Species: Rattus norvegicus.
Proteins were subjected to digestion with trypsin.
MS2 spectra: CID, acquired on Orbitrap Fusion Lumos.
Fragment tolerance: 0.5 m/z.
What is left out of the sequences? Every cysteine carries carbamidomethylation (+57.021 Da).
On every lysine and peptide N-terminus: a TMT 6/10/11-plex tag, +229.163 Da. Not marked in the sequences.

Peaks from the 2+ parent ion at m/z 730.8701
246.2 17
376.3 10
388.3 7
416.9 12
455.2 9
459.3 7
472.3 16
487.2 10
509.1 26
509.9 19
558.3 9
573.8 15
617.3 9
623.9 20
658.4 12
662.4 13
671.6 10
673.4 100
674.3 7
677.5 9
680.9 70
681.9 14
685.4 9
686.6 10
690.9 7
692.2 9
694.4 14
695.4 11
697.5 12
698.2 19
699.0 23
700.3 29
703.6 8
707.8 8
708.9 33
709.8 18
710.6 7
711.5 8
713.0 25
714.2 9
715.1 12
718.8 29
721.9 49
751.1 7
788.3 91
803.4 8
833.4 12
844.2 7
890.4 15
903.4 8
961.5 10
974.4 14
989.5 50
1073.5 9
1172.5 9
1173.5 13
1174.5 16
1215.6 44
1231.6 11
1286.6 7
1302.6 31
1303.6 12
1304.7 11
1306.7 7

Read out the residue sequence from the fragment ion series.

The precursor m/z of 730.8701 at charge 2+ translates to a neutral mass of 1459.726 Da.

y-ion series, C-terminus onward, starting at 19.018 (water plus a proton):
y2 246.2: +227.2 = a gap consistent with A + R, or L/I + N, or Q + V
y4 472.3: +226.1 = a gap consistent with E + P, or L/I + L/I
y ion 788.3: +316.0 = a gap consistent with C(+57.02) + R
y ion 903.4: +115.1 = D
y ion 974.4: +71.0 = A
y ion 1073.5: +99.1 = V
y ion 1174.5: +101.0 = T
The gap from the last y ion to the whole peptide (MH+) is 286.2, which corresponds to G with the terminal +229.16

The b ladder begins at 1.007 (a proton) and is read from the N-terminus:
b2 388.3: +387.3 = a gap consistent with A + S, or G + T, after taking off the terminal +229.16
b3 487.2: +98.9 = V
b4 558.3: +71.1 = A
b5 673.4: +115.1 = D
b6 833.4: +160.0 = C(+57.02)
b7 890.4: +57.0 = G
b8 989.5: +99.1 = V
b10 1215.6: +226.1 = a gap consistent with E + P, or L/I + L/I
b11 1286.6: +71.0 = A
Subtract the last b ion from the whole peptide (MH+, less water): 156.1 = R

The steps fix GTVADCGV<gap 226.1>AR, where a mass stands for residues that they leave open.

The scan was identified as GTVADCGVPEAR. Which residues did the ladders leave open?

PE accounts for the 226.1 gap (calc. 226.095).
Total: 1459.729 Da calculated, 1459.726 Da from the precursor.

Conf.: very high
Assigned peaks:
- y(2), 246.2
- b(2), 388.3
- y(4)-NH3, 455.2
- a(3), 459.3
- y(4), 472.3
- b(3), 487.2
- b(4), 558.3
- b(5), 673.4
- b(5) 13C, 674.3
- precursor-H2O 2+, 721.9
- y(7), 788.3
- b(6), 833.4
- b(7), 890.4
- y(8), 903.4
- a(8), 961.5
- y(9), 974.4
- b(8), 989.5
- y(10), 1073.5
- y(11), 1174.5
- b(10), 1215.6
- b(11), 1286.6